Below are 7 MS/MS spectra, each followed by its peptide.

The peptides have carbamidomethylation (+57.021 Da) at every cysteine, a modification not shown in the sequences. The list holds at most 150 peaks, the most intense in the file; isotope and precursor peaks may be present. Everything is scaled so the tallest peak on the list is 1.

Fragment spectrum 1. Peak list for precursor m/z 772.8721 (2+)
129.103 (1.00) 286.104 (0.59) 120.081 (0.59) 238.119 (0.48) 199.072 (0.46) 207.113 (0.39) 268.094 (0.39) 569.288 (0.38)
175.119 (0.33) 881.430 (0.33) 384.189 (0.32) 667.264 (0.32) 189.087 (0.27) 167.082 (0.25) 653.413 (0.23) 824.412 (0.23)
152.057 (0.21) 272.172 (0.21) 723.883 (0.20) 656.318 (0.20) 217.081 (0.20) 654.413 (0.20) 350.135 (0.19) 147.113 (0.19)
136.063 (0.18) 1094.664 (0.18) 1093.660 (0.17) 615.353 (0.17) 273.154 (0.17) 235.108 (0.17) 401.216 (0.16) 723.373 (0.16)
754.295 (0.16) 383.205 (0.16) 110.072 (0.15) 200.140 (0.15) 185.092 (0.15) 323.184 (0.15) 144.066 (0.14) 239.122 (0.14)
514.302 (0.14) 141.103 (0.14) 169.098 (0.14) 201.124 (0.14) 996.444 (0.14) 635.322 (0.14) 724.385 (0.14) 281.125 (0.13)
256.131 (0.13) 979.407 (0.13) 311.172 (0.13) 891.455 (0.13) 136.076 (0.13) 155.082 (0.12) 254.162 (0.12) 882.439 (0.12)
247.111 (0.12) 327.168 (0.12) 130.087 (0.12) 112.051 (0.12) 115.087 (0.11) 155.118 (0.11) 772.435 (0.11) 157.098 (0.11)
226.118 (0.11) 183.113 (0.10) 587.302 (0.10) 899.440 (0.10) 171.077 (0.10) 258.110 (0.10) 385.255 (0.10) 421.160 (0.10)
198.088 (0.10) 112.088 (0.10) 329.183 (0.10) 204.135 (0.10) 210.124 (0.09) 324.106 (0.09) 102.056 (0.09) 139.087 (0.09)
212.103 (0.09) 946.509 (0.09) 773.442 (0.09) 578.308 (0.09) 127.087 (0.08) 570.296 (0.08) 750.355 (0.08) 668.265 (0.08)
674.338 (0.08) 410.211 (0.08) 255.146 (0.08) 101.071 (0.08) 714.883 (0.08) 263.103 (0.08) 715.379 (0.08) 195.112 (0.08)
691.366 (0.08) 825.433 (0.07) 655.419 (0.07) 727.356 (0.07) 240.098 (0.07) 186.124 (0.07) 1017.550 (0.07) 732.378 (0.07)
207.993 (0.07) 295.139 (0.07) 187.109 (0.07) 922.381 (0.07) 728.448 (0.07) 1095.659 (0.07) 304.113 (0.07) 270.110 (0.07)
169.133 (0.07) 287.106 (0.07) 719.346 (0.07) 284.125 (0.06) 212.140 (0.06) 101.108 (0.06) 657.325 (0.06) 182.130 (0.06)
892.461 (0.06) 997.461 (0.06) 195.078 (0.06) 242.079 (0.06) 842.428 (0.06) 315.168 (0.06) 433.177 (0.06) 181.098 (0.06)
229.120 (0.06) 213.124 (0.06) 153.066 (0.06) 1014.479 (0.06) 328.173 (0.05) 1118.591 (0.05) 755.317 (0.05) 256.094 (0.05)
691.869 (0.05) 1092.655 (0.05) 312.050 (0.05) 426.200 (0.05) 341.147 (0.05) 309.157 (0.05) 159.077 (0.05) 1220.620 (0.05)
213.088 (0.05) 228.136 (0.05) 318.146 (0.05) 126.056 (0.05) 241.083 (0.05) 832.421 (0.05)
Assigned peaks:
- 147.113: y1 +K
- 204.135: y2 +G
- 200.140: b2 +KA
- 329.183: b3 +E
- 719.346: b7
- 832.421: b8 +I
- 129.103: y1-H2O
- 130.087: y1-NH3
- 186.124: y2-H2O
- 187.109: y2-NH3
- 273.154: y3-H3PO4
- 401.216: y4-H3PO4
- 514.302: y5-H3PO4
- 615.353: y6-H3PO4
- 946.509: y9-H3PO4
- 1017.550: y10-H3PO4
- 1118.591: y11-H3PO4
- 182.130: b2-H2O
- 183.113: b2-NH3
- 311.172: b3-H2O
- 101.108: a1
- 723.883: precursor-H3PO4(2+)
- 101.071: imm. Q
- 102.056: imm. E
- 724.385: precursor-H3PO4(2+) isotope
Peptide call: KAETASMITLQS[Phospho]GK
Certainty: fairly high
PTMs: phosphorylation on S12 | Formula: C61H110N17O25PS | Protein's organism: Neurospora crassa | Stretches of unproven order: K1-A2, T4-M7, T9-S12

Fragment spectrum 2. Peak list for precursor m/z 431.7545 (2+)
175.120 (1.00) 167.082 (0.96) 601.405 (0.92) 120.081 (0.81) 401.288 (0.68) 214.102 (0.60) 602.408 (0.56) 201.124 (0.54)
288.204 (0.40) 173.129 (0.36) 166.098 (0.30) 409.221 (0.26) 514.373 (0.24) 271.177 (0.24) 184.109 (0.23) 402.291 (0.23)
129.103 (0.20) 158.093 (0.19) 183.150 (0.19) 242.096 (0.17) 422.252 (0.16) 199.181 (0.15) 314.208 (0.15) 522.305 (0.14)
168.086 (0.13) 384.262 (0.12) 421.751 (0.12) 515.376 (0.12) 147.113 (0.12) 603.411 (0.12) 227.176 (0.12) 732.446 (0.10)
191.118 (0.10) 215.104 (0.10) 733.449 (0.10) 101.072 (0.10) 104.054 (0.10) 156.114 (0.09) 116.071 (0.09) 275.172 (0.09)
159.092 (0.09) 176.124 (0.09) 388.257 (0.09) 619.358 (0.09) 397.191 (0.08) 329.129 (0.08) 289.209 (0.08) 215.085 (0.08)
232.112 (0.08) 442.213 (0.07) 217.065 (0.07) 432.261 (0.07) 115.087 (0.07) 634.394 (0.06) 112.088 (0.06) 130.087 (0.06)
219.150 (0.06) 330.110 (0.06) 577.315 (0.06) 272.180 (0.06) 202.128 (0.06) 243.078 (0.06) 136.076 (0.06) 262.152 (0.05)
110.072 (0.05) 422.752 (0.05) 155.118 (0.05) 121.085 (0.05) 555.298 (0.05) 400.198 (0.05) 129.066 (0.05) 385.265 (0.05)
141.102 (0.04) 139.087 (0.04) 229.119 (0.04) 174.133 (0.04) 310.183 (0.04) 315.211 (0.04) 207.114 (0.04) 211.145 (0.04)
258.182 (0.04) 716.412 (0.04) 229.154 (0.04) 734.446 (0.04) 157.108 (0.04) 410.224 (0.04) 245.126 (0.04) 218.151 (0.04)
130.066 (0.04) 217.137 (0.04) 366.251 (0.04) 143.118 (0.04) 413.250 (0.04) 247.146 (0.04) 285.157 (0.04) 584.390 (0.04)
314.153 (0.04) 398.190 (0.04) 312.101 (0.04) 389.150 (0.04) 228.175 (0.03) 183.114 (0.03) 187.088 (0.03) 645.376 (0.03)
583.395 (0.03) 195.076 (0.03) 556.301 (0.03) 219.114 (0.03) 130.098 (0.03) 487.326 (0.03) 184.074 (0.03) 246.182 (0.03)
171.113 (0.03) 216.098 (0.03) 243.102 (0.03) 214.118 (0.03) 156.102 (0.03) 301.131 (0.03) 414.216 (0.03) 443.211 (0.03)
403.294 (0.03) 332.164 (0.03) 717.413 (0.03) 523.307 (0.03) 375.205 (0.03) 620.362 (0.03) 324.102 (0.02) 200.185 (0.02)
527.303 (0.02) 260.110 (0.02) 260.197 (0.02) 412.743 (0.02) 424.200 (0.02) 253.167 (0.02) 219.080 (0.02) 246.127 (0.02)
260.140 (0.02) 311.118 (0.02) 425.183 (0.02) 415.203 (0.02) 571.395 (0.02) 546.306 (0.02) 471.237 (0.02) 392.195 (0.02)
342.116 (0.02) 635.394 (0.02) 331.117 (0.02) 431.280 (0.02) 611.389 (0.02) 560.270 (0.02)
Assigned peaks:
- 147.113: y1 +K
- 218.151: y2 +A
- 275.172: y3 +G
- 388.257: y4 +I
- 487.326: y5 +V
- 634.394: y6 +F
- 229.119: b2 +DI
- 129.103: y1-H2O
- 130.087: y1-NH3
- 201.124: a2
- 120.081: imm. F
- 121.085: imm. F isotope
- 202.128: a2 isotope
- 635.394: y6 isotope
Peptide call: DIFVIGAK
Certainty: fairly high
PTMs: none | Formula: C41H67N9O11 | Protein's organism: Neurospora crassa | Stretches of unproven order: D1-I2

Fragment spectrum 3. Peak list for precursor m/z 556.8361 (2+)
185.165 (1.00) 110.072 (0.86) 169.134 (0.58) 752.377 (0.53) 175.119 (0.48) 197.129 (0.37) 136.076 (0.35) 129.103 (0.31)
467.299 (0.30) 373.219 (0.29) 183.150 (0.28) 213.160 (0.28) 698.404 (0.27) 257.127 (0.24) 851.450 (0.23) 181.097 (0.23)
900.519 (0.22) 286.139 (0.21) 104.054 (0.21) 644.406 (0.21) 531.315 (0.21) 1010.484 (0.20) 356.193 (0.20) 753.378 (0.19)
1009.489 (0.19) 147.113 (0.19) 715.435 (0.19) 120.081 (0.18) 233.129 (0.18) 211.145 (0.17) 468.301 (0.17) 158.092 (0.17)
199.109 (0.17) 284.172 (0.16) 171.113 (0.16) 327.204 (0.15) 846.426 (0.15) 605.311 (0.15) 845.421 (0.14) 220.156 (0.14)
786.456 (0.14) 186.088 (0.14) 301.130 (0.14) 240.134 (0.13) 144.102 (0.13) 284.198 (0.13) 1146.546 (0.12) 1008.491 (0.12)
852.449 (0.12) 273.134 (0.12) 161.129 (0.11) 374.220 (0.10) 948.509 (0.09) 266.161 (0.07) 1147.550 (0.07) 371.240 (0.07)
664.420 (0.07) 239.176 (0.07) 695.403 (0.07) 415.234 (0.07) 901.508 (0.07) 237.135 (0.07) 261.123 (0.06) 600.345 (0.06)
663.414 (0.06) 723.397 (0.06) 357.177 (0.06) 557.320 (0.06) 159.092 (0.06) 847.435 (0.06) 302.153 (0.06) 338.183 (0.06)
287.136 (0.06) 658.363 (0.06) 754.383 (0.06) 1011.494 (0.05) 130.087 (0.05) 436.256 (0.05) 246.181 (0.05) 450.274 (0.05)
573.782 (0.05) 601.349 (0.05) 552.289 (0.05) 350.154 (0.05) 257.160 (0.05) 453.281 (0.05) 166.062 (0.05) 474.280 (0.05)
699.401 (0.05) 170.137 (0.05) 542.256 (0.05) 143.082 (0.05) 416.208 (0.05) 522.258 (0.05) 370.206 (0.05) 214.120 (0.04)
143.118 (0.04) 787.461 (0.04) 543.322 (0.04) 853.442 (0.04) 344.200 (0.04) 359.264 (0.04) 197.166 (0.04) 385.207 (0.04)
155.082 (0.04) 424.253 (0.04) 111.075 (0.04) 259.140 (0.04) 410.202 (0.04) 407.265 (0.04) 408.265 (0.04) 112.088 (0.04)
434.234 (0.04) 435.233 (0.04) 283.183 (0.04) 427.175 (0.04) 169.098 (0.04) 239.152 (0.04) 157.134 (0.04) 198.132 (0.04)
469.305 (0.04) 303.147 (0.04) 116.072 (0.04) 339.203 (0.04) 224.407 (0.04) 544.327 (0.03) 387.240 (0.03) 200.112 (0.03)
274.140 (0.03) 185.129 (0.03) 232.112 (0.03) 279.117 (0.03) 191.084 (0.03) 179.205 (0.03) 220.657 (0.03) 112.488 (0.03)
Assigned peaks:
- 147.113: y1 +K
- 246.181: y2 +V
- 359.264: y3 +L
- 531.315: y5 +GD
- 266.161: y5(2+)
- 644.406: y6 +L
- 715.435: y7 +A
- 900.519: y9 +NA
- 213.160: b2 +LV
- 327.204: b3 +N
- 129.103: y1-H2O
- 130.087: y1-NH3
- 257.160: y5-H2O(2+)
- 698.404: y7-NH3
- 185.165: a2
- 257.127: NAA internal
- 286.139: LGD internal
- 356.193: VNAA internal
- 357.177: ALGD internal
- 370.206: NAAL internal
- 385.207: GDLV internal
- 699.401: y7-NH3 isotope
Peptide call: LVNAALGDLVK
Certainty: high
PTMs: none | Formula: C50H89N13O15 | Protein's organism: Neurospora crassa | Stretches of unproven order: L1-V2, G7-D8

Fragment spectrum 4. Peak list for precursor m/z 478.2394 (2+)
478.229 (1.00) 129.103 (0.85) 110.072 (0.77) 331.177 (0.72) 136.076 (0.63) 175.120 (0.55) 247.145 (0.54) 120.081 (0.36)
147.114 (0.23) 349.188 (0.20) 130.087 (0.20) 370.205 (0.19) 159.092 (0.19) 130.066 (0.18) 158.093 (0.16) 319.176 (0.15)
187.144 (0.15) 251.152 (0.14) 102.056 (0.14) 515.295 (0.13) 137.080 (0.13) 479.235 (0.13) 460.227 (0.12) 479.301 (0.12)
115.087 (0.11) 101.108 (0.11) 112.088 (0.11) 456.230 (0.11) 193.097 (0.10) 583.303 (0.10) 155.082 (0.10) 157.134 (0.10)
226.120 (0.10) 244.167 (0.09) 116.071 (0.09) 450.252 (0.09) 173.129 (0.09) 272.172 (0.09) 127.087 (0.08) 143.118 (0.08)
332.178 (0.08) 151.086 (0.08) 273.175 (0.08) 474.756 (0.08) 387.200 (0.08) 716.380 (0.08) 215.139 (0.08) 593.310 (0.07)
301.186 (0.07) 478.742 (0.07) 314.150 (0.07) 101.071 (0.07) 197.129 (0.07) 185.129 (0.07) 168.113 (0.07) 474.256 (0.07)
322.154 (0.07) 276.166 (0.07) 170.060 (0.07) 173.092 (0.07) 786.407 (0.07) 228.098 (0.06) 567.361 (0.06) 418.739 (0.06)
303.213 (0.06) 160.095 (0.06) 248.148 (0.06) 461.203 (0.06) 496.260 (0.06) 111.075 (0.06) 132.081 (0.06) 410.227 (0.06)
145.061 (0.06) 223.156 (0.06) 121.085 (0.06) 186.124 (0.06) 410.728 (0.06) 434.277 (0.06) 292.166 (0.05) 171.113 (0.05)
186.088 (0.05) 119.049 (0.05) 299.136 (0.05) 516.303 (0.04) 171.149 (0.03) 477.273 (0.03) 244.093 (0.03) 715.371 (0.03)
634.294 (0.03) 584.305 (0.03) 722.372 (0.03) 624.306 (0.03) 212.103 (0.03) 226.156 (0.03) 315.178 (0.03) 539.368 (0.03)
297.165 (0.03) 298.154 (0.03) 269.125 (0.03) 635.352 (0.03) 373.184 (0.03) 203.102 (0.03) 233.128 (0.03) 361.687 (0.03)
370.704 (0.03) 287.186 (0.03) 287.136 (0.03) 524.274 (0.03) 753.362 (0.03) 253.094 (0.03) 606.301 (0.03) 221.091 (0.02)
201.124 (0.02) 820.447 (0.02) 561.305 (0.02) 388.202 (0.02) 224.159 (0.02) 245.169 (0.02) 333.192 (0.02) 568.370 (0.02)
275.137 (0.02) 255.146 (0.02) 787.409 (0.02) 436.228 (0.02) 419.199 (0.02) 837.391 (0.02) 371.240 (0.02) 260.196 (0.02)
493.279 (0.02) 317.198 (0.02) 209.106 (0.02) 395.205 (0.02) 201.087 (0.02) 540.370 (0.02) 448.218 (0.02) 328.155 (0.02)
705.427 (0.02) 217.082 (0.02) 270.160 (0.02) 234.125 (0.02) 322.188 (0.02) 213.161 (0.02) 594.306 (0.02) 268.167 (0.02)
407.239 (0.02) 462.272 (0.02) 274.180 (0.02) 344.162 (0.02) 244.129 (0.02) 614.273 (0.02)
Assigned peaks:
- 175.120: y1 +R
- 322.188: y2 +F
- 436.228: y3 +N
- 583.303: y4 +F
- 370.205: y5(2+) +R
- 217.082: b2 +TD
- 373.184: b3 +R
- 634.294: b5 +FN
- 158.093: y1-NH3
- 419.199: y3-NH3
- 722.372: y5-NH3
- 361.687: y5-NH3(2+)
- 606.301: a5
- 112.088: imm. R-NH3
- 120.081: imm. F
- 121.085: imm. F isotope
- 370.704: y5(2+) isotope
- 584.305: y4 isotope
Peptide call: TDRFNFR
Certainty: fairly high
PTMs: none | Formula: C42H62N14O12 | Protein's organism: Neurospora crassa | Stretches of unproven order: T1-D2

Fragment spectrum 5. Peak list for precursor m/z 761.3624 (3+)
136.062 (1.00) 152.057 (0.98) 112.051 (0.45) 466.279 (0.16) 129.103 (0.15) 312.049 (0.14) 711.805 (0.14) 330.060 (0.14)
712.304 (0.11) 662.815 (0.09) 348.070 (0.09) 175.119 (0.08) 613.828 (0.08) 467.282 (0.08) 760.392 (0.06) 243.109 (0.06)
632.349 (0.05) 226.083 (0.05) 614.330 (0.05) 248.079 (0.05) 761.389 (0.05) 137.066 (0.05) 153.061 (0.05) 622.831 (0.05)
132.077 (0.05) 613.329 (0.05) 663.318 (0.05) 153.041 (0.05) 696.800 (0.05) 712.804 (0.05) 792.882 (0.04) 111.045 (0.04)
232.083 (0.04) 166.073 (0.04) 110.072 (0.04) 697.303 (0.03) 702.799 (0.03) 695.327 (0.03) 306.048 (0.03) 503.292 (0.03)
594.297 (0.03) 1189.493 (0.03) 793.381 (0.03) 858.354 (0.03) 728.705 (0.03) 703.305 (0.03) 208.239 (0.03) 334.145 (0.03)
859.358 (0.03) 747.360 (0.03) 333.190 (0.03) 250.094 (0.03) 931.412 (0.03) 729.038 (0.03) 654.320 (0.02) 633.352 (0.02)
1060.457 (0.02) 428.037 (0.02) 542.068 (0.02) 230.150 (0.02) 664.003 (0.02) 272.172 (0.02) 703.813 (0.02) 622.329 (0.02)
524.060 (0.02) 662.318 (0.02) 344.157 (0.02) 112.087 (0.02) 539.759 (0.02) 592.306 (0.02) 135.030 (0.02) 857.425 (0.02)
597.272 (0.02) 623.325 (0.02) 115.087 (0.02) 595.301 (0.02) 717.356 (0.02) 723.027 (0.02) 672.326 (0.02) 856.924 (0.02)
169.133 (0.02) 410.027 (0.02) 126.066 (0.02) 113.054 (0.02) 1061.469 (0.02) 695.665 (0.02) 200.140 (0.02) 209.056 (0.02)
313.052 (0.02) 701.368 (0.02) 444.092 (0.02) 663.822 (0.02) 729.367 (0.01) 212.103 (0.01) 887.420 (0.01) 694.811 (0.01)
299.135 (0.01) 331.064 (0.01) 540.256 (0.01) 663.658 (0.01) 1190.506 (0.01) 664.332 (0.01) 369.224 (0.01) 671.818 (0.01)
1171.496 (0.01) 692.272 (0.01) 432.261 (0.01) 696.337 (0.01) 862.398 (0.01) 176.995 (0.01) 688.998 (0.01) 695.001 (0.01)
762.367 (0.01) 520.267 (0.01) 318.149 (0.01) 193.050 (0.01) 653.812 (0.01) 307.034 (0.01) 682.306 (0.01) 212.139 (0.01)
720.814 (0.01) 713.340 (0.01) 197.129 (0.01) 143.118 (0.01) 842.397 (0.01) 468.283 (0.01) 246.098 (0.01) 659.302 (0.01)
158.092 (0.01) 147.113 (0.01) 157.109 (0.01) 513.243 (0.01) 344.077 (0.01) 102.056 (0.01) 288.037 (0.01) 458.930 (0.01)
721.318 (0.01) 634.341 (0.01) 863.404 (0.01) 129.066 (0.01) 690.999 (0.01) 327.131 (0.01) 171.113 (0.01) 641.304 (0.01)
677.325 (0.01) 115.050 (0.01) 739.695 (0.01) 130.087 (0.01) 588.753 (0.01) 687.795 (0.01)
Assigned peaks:
- 175.119: y1 +R
- 333.190: y3 +AS
- 432.261: y4 +V
- 503.292: y5 +A
- 747.360: y7 +DE
- 862.398: y8 +D
- 243.109: b2 +NQ
- 344.157: b3 +T
- 157.109: y1-H2O
- 158.092: y1-NH3
- 931.412: y9-H3PO4
- 1060.457: y10-H3PO4
- 1189.493: y11-H3PO4
- 659.302: y12-H3PO4(2+)
- 694.811: y13-H3PO4(2+)
- 792.882: y15-H3PO4(2+)
- 856.924: y16-H3PO4(2+)
- 226.083: b2-NH3
- 327.131: b3-NH3
- 728.705: precursor-H3PO4(3+)
- 102.056: imm. E
- 112.087: imm. R-NH3
- 729.038: precursor-H3PO4(3+) isotope
- 729.367: precursor-H3PO4(3+) 2nd isotope
- 793.381: y15-H3PO4(2+) isotope
- 857.425: y16-H3PO4(2+) isotope
- 863.404: y8 isotope
- 1061.469: y10-H3PO4 isotope
- 1190.506: y11-H3PO4 isotope
Peptide call: NQTKKPVAKEES[Phospho]DDEAVASR
Certainty: fairly high
PTMs: phosphorylation on S12 | Formula: C90H153N28O39P | Protein's organism: Neurospora crassa | Stretches of unproven order: N1-Q2, K4-S12, D14-E15, A18-S19

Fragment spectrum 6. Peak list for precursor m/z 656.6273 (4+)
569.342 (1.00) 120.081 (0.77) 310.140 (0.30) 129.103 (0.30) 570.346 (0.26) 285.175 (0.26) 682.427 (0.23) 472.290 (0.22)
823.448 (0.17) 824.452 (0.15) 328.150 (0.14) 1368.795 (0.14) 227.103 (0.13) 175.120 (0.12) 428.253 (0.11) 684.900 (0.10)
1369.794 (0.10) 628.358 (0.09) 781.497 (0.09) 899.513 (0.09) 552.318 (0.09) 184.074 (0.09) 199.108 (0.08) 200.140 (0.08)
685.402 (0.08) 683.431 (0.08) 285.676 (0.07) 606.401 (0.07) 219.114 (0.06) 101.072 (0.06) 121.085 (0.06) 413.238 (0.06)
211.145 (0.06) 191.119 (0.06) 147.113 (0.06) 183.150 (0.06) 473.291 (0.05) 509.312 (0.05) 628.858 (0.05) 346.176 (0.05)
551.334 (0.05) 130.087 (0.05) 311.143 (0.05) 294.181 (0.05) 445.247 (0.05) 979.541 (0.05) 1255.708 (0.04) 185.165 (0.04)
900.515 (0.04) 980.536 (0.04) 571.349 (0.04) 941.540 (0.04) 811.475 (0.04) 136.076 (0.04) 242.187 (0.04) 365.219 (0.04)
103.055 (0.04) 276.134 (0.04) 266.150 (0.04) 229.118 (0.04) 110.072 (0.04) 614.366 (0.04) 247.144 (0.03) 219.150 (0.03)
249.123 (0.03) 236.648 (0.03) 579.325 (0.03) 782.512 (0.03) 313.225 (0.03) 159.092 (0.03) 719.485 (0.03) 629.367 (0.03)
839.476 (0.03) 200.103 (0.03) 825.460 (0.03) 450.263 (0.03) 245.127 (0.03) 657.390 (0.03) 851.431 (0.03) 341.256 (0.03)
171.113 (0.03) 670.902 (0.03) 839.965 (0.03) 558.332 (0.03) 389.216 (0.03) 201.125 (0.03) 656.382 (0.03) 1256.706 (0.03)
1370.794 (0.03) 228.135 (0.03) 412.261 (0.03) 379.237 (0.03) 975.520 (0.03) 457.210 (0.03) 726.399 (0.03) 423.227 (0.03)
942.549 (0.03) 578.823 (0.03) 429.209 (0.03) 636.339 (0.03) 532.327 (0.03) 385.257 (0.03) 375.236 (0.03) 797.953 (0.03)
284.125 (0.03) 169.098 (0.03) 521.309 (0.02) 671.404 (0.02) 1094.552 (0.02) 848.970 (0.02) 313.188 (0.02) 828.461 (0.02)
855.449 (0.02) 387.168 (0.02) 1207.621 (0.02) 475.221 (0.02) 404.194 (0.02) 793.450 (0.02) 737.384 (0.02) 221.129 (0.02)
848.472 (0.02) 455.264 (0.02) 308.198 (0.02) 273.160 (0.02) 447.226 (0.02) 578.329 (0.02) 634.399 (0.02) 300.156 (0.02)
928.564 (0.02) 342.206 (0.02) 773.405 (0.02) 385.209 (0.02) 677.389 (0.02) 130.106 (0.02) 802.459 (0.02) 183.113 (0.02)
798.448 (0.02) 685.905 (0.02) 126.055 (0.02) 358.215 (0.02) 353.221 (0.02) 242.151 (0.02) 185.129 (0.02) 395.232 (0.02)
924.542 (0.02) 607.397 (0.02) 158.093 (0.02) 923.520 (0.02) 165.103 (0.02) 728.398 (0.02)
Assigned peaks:
- 175.120: y1 +R
- 375.236: y3 +LS
- 472.290: y4 +P
- 236.648: y4(2+)
- 569.342: y5 +P
- 285.175: y5(2+)
- 682.427: y6 +I
- 781.497: y7 +V
- 928.564: y8 +F
- 200.140: b2 +AK
- 313.225: b3 +L
- 428.253: b4 +D
- 811.475: b8
- 578.823: b11(2+) +PTF
- 1255.708: b12 +V
- 628.358: b12(2+)
- 1368.795: b13 +L
- 684.900: b13(2+)
- 797.953: b15(2+) +PE
- 848.472: b16(2+) +T
- 158.093: y1-NH3
- 245.127: y2-NH3
- 455.264: y4-NH3
- 228.135: y4-NH3(2+)
- 551.334: y5-H2O
- 552.318: y5-NH3
- 183.113: b2-NH3
- 839.965: b16-NH3(2+)
- 169.098: AP internal
- 171.113: PT-CO internal
- 183.150: LP-CO internal
- 199.108: PT internal
- 201.125: LS internal
- 211.145: LP internal
- 219.150: FV-CO internal
- 221.129: TF-CO internal
- 227.103: PE internal
- 229.118: LD internal
- 242.187: KL internal
- 247.144: FV internal
- 249.123: TF internal
- 308.198: IPP internal
- 310.140: PET-H2O internal
- 313.188: PSK internal
- 328.150: PET internal
- 346.176: PTF internal
- 395.232: PPLS internal
- 445.247: PTFV internal
- 475.221: PETF internal
- 558.332: PTFVL internal
- 120.081: imm. F
- 121.085: imm. F isotope
- 285.676: y5(2+) isotope
- 311.143: PET-H2O internal isotope
- 473.291: y4 isotope
- 570.346: y5 isotope
- 571.349: y5 2nd isotope
- 579.325: b11(2+) isotope
- 628.858: b12(2+) isotope
- 683.431: y6 isotope
- 685.402: b13(2+) isotope
- 685.905: b13(2+) 2nd isotope
- 798.448: b15(2+) isotope
- 848.970: b16(2+) isotope
- 1256.706: b12 isotope
- 1369.794: b13 isotope
- 1370.794: b13 2nd isotope
Peptide call: AKLDPSKAPTFVLPETFVIPPLSR
Certainty: high
PTMs: none | Formula: C124H199N29O33 | Protein's organism: Neurospora crassa | Stretches of unproven order: A1-K2, P5-A8, P9-F11, P14-E15, L22-S23

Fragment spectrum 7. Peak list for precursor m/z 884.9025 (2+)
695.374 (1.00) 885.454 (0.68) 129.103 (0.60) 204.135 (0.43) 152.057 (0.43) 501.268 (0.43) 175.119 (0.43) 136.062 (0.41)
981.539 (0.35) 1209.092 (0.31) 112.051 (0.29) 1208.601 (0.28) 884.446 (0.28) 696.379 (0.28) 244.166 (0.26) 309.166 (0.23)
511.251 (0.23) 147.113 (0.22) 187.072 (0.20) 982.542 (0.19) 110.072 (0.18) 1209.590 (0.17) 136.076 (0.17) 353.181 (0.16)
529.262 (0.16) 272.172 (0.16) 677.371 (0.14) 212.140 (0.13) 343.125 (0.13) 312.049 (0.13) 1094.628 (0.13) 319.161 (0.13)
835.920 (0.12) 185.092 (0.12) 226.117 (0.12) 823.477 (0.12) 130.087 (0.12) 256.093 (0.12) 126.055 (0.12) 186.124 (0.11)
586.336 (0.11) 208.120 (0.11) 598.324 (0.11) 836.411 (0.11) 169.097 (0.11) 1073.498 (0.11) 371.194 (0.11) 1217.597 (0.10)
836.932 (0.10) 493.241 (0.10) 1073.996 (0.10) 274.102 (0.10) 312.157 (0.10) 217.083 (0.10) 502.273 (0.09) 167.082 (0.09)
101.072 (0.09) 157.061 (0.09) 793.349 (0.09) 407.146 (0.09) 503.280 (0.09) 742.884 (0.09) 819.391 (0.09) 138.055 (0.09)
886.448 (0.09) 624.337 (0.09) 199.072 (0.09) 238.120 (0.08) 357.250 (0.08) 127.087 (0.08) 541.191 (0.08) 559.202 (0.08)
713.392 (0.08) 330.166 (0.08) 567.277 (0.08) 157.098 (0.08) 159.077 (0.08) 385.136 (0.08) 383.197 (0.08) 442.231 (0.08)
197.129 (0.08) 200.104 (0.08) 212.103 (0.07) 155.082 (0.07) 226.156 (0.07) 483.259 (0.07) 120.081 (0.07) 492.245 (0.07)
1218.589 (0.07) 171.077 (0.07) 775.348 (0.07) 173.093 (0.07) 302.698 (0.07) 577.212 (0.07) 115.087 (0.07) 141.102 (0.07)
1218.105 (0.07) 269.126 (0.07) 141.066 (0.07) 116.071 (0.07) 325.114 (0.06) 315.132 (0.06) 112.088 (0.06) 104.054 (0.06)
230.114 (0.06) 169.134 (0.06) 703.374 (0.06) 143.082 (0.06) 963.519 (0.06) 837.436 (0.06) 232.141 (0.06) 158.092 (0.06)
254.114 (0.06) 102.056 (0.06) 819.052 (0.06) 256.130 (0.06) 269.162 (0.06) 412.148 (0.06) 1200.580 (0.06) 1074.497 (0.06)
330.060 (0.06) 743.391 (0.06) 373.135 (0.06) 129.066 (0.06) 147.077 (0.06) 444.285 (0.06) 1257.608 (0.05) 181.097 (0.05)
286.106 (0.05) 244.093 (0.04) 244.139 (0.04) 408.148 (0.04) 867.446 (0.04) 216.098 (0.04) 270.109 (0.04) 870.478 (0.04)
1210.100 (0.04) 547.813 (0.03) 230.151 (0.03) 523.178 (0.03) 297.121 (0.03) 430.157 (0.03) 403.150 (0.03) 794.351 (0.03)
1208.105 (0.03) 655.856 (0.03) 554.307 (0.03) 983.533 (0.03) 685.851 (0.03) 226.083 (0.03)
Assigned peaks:
- 147.113: y1 +K
- 204.135: y2 +G
- 319.161: y3 +D
- 793.349: y7
- 187.072: b2 +AD
- 274.102: b3 +S
- 577.212: b6 +SSE
- 1073.498: b11
- 129.103: y1-H2O
- 130.087: y1-NH3
- 186.124: y2-H2O
- 501.268: y5-H3PO4
- 598.324: y6-H3PO4
- 695.374: y7-H3PO4
- 775.348: y7-H2O
- 823.477: y8-H3PO4
- 981.539: y10-H3PO4
- 1094.628: y11-H3PO4
- 547.813: y11-H3PO4(2+)
- 655.856: y13-H3PO4(2+)
- 742.884: y15-H3PO4(2+)
- 256.093: b3-H2O
- 343.125: b4-H2O
- 430.157: b5-H2O
- 559.202: b6-H2O
- 159.077: a2
- 835.920: precursor-H3PO4(2+)
- 312.157: SEL-H2O internal
- 330.166: SEL internal
- 102.056: imm. E
- 502.273: y5-H3PO4 isotope
- 696.379: y7-H3PO4 isotope
- 743.391: y15-H3PO4(2+) isotope
- 794.351: y7 isotope
- 982.542: y10-H3PO4 isotope
- 1074.497: b11 isotope
Peptide call: ADSSSELGTKPPS[Phospho]LDGK
Certainty: high
PTMs: phosphorylation on S13 | Formula: C70H118N19O32P | Protein's organism: Neurospora crassa | Stretches of unproven order: A1-D2, S4-E6, L7-K10, P12-L14

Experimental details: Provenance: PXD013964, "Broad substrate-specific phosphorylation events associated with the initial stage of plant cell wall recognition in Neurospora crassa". Sample source (organism): Neurospora crassa. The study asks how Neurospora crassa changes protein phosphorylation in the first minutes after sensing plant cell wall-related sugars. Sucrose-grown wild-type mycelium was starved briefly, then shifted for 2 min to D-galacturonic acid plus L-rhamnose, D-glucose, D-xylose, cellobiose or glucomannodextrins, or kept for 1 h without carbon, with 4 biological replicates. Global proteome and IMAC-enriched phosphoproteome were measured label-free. Digestion was done with trypsin. Spectra were acquired on Q Exactive.